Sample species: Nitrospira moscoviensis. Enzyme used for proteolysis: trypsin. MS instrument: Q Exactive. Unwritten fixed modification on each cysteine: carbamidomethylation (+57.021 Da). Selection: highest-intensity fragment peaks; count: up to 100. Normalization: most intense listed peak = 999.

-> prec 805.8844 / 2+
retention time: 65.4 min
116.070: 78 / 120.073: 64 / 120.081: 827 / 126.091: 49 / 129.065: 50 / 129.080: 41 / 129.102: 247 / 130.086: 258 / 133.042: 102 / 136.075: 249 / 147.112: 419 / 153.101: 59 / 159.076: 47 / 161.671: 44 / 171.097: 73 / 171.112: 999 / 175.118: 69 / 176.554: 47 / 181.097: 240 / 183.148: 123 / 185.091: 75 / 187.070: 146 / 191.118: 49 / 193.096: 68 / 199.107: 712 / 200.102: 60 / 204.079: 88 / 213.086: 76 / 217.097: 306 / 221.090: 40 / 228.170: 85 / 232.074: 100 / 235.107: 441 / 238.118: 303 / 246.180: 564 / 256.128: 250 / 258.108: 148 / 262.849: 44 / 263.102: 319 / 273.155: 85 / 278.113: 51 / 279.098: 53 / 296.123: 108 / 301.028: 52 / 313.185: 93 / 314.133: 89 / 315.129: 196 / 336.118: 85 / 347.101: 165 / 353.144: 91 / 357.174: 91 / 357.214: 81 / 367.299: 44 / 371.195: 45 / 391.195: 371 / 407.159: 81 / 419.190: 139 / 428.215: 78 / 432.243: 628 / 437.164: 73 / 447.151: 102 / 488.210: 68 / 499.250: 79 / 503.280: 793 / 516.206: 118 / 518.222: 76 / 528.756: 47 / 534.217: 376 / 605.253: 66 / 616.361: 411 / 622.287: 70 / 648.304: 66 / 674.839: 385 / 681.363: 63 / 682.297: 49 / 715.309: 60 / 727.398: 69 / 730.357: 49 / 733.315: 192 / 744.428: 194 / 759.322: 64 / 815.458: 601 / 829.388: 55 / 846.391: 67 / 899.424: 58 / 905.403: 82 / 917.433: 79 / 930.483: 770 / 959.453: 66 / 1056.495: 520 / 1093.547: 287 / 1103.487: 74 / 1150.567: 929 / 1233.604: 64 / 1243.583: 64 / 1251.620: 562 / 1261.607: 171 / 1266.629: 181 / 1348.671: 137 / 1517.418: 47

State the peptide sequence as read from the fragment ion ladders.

Taking the precursor at m/z 805.8844 with its charge of 2+, we get a neutral mass of 1609.754 Da.

y ions read from the C-terminal end; the starting point is water plus a proton (19.018):
y1 147.112: +128.094 = K
y2 246.180: +99.068 = V
y? 432.243: +186.063 = tentatively W, or A + D, or E + G, order unknown
y? 503.280: +71.037 = A
y? 616.361: +113.081 = L/I
y? 744.428: +128.067 = Q
y? 815.458: +71.030 = A
y? 930.483: +115.025 = D
y? 1093.547: +163.064 = Y
y? 1150.567: +57.020 = G
y? 1251.620: +101.053 = T
y? 1348.671: +97.051 = P
Beyond the last y ion, up to the whole peptide (MH+): 262.09 = tentatively D + F, or M + M, order unknown

Series: b; read from: N-terminus; start: a proton (1.007):
b2 263.102: +262.095 = tentatively D + F, or M + M, order unknown
b? 518.222: +255.120 = unidentified residues

So far the sequence reads [262.095]PTGYDAQLA[186.063]VK, with masses in place of the unread parts. L stands for leucine or isoleucine, which have the same mass.

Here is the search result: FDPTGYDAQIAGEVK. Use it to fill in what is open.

The gap of 262.095 is FD, calculated 262.095.
The gap of 186.063 is GE, calculated 186.064.
Its calculated mass is 1609.762 Da, and the precursor gives 1609.754.

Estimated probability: 99%
Marked peaks: 147.112 (y1) | 246.180 (y2) | 432.243 (y4) | 503.280 (y5) | 616.361 (y6) | 744.428 (y7) | 815.458 (y8) | 930.483 (y9) | 1093.547 (y10) | 1150.567 (y11) | 1251.620 (y12) | 1348.671 (y13) | 674.839 (y13 2+) | 263.102 (b2) | 518.222 (b5) | 129.102 (y1-H2O) | 130.086 (y1-NH3) | 228.170 (y2-H2O) | 357.214 (y3-H2O) | 727.398 (y7-NH3) | 1233.604 (y12-H2O) | 235.107 (a2) | 129.065 (int. AG) | 159.076 (int. TG) | 171.112 (int. PT-CO) | 181.097 (int. PT-H2O) | 185.091 (int. DP-CO) | 187.070 (int. DA) | 193.096 (int. GY-CO) | 199.107 (int. PT) | 200.102 (int. AQ) | 213.086 (int. DP) | 221.090 (int. GY) | 238.118 (int. PTG-H2O) | 256.128 (int. PTG) | 258.108 (int. AGE) | 279.098 (int. YD) | 296.123 (int. DPT-H2O) | 313.185 (int. AQI) | 314.133 (int. DPT) | 315.129 (int. DAQ) | 336.118 (int. GYD) | 357.174 (int. AGEV) | 419.190 (int. PTGY) | 428.215 (int. DAQI) | 437.164 (int. TGYD) | 534.217 (int. PTGYD) | 605.253 (int. PTGYDA) | 120.081 (imm(F)) | 136.075 (imm(Y))